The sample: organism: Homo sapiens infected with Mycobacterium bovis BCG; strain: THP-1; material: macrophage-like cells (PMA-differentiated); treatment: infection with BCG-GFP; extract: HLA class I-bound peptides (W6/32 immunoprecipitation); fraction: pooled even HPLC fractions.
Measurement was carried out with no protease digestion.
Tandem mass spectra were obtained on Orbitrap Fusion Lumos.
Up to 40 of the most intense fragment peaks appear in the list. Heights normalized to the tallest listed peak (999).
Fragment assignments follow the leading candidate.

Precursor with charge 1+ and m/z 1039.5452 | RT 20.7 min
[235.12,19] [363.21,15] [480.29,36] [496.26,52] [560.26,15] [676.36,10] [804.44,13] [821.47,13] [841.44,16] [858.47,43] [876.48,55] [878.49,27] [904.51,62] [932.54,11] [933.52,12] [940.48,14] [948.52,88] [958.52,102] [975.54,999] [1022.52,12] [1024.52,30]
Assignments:
480.29	y4
821.47	y7
560.26	b5
804.44	y7-NH3
904.51	y8-CH4SO
496.26	b5-CH4SO
858.47	b8-CH4SO
975.54	p-CH4SO
1022.52	p-NH3
First choice: AM(+15.99)NARPHKV, probability 90%
Modified residues: oxidation on M2
Molecular formula: C43H74N16O12S
Calculated mass: 1038.5393 Da
Precursor error: -1.3 ppm
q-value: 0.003